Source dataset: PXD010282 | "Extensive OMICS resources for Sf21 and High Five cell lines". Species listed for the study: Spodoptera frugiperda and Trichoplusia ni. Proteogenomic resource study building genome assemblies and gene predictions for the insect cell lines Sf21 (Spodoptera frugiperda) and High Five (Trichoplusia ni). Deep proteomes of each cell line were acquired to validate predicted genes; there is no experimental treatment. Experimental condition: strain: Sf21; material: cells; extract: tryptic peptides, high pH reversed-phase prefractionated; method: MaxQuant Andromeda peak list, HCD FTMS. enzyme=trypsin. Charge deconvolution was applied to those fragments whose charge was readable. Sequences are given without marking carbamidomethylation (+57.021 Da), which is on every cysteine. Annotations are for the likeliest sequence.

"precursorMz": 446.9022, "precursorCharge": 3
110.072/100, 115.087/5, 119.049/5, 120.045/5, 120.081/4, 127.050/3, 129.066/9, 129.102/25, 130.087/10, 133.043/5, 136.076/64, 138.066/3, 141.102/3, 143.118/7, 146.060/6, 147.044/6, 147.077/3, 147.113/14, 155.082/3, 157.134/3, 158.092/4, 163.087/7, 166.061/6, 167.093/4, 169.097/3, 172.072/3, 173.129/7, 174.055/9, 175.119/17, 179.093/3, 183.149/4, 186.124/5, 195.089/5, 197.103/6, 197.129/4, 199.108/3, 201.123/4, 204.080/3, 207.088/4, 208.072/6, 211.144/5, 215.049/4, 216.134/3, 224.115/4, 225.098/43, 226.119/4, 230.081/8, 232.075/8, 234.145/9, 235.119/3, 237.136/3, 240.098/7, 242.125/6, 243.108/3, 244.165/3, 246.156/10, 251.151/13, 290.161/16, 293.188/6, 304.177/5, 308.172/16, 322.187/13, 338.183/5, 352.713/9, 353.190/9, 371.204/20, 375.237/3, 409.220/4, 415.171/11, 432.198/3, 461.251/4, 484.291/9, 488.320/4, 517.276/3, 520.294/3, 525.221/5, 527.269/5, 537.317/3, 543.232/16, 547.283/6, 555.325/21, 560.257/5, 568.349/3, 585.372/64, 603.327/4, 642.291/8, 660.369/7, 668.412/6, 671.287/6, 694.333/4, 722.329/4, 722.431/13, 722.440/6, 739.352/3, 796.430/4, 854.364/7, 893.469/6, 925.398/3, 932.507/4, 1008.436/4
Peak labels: {"147.113": "y1", "234.145": "y2", "371.204": "y3", "484.291": "y4", "555.325": "y5", "668.412": "y6", "225.098": "b2", "415.171": "b3", "543.232": "b4", "671.287": "b5", "129.102": "y1-H2O", "130.087": "y1-NH3", "216.134": "y2-H2O", "353.190": "y3-H2O", "537.317": "y5-H2O", "207.088": "b2-H2O", "525.221": "b4-H2O", "197.103": "a2", "322.187": "internal-ALH", "338.183": "internal-LHS", "409.220": "internal-ALHS", "110.072": "immonium H"}
Best match: SHW(+3.99)QQLALHSK
How sure: 90%
Mods: oxidation to kynurenine on W3; Formula: C59H91N19O17; Monoisotopic mass: 1337.6840 Da; Matched intensity: 39%